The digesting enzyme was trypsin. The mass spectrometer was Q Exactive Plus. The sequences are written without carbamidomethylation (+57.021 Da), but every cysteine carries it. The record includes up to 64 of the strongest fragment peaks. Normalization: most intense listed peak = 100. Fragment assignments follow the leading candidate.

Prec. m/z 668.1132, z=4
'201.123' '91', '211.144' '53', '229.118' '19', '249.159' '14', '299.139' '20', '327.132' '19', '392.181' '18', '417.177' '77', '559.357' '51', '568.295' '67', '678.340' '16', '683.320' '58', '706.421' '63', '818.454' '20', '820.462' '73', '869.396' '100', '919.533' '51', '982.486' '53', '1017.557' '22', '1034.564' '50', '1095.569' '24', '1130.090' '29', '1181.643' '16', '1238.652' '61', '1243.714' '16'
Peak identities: y4 568.295; y5 683.320; y6 869.396; y7 982.486; y8 1095.569; y17^2+ 1130.090; b2 201.123
Leading candidate: SLPIFEVQRPFLFLLWDQQHR (0.90)
PTMs: none; Formula: C128H189N33O30; Monoisotopic mass: 2668.4278 Da; Measured neutral mass: 2668.424 Da; Residues whose order the peaks leave open: S1-L2, P3-I4, F5-F13, Q18-R21